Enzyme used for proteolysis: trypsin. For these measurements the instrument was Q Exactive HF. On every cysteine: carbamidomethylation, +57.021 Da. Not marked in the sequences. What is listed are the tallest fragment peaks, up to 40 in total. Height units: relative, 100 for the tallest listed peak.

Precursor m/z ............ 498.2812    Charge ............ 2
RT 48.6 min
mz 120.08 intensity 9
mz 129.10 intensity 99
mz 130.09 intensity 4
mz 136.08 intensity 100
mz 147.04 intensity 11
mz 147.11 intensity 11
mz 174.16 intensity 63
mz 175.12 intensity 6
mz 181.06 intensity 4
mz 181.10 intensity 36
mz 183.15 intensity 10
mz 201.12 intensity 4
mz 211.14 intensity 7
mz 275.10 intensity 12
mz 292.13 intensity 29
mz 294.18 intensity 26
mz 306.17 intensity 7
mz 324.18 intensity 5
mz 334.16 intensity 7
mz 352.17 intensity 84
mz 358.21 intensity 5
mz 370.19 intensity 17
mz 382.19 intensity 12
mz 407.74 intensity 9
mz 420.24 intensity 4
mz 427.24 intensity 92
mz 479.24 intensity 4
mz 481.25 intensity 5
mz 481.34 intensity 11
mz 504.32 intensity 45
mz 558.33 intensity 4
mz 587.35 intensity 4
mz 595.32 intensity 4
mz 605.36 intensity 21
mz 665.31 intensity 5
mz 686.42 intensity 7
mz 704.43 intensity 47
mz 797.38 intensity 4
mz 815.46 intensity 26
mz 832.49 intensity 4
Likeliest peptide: YQVTPIFK (prob. 99%)
PTMs: none | Elemental formula: C49H74N10O12 | Precursor mass error: -0.9 ppm | Matched intensity: 56% | Cleavages seen: 6 of 7 | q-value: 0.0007 | Observed mass: 994.548 Da | Order not fixed by the main ion series: P5-I6
Matched peaks:
120.08  imm F
129.10  y1-H2O
130.09  y1-NH3
136.08  imm Y
147.11  y1
183.15  PI-CO internal
201.12  VT internal
211.14  PI internal
275.10  b2-NH3
292.13  b2
294.18  y2
358.21  PIF internal
407.74  y7-H2O(2+)
504.32  y4
587.35  y5-H2O
605.36  y5
686.42  y6-H2O
704.43  y6
815.46  y7-NH3
832.49  y7